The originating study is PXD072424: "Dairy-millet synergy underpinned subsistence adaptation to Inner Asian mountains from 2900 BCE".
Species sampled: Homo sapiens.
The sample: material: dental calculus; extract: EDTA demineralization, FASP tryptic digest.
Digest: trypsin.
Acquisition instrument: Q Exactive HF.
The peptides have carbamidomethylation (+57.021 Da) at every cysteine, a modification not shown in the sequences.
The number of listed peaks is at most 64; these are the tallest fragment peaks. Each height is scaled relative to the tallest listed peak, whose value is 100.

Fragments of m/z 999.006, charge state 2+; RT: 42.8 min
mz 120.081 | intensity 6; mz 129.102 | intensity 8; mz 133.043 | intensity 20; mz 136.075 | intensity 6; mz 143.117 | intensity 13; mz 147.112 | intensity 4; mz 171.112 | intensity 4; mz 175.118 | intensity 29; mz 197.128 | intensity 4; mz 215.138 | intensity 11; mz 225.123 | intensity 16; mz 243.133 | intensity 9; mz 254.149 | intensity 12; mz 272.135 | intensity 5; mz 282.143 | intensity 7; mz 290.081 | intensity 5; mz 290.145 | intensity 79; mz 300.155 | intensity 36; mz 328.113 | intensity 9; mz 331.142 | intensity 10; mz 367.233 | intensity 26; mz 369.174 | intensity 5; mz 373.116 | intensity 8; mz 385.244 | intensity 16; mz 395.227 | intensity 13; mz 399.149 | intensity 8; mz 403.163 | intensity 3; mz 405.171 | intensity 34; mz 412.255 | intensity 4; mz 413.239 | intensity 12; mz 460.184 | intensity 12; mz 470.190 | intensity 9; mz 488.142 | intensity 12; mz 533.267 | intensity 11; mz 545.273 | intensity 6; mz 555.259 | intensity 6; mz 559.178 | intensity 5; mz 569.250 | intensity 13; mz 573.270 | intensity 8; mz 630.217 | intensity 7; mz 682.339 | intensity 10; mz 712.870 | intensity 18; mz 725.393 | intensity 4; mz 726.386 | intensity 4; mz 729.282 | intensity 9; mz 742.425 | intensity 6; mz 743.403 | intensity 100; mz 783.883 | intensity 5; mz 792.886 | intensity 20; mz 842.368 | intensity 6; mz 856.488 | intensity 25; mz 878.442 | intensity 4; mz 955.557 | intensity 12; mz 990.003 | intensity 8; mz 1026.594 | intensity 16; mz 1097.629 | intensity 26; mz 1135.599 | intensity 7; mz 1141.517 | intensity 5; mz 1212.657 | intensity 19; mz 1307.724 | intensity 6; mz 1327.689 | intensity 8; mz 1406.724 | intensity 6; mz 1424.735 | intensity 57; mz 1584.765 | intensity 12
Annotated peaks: 175.118 -> y1+; 290.145 -> y2+; 405.171 -> y3+; 533.267 -> y4+; 743.403 -> y6+; 856.488 -> y7+; 955.557 -> y8+; 1026.594 -> y9+; 1097.629 -> y10+; 1212.657 -> y11+; 1327.689 -> y12+; 1424.735 -> y13+; 712.870 -> y13++; 1584.765 -> y14+; 792.886 -> y14++; 243.133 -> b2+; 300.155 -> b3+; 413.239 -> b4+; 573.270 -> b5+; 1141.517 -> b11+; 272.135 -> y2-H2O+; 1406.724 -> y13-H2O+; 783.883 -> y14-H2O++; 225.123 -> b2-H2O+; 282.143 -> b3-H2O+; 395.227 -> b4-H2O+; 555.259 -> b5-H2O+; 215.138 -> a2+; 385.244 -> a4+; 545.273 -> a5+; 990.003 -> parent-H2O++; 143.117 -> internal LG-CO; 171.112 -> internal LG; 328.113 -> internal PDD; 331.142 -> internal GIC; 373.116 -> internal CPD; 399.149 -> internal PDDA; 470.190 -> internal PDDAA; 488.142 -> internal CPDD; 133.043 -> imm(C(cam))
Rank 1: ELGICPDDAAVIPIKN(+0.98)N(+0.98)R
Certainty: 99%
Formula: C85H141N23O30S | Intensity explained: 81% | Bond coverage: 15 of 17 | Source protein: Prolactin-inducible protein (PIP, P12273) | Protein positions: 119-136 | Protein's organism: Homo sapiens